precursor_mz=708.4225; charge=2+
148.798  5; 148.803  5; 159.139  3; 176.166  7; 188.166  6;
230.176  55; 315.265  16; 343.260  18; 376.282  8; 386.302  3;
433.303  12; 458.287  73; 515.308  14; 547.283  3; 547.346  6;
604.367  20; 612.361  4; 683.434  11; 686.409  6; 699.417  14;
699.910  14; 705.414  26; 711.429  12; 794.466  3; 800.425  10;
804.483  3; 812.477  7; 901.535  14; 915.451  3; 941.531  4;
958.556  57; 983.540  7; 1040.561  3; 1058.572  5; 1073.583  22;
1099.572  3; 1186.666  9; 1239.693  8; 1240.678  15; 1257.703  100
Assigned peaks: 376.282 (y1), 433.303 (y2), 547.346 (y3), 604.367 (y4), 705.414 (y5), 804.483 (y6), 901.535 (y7), 958.556 (y8), 1073.583 (y9), 343.260 (b1), 458.287 (b2), 515.308 (b3), 612.361 (b4), 711.429 (b5), 812.477 (b6), 983.540 (b8), 1040.561 (b9), 941.531 (y8-NH3), 794.466 (b6-H2O), 315.265 (a1), 683.434 (a5), 699.417 (prec-H2O++), 699.910 (prec-NH3++)
Assignment: [TMT6plex]-LDGPVTGNGK[TMT6plex]
Confidence in the match: 0.99
Runners-up: n/a
Chemical formula: C56[13C]8H108N14[15N]2O19; Mass error: +8.4 ppm; Intensity explained: 60%; Backbone bonds with an ion: 9 of 9; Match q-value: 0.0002; From protein: Pyruvate dehydrogenase E1 component (aceE, P0AFG9); Protein positions: 265-274; Organism: Escherichia coli

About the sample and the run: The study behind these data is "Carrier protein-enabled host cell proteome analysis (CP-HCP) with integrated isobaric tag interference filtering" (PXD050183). Biological source: Escherichia coli. Recorded for this sample: strain: DH5-alpha; material: cell lysate digest; medium: LB broth. Protease: trypsin. Peptides were fragmented with HCD and the spectra were recorded on Orbitrap Fusion.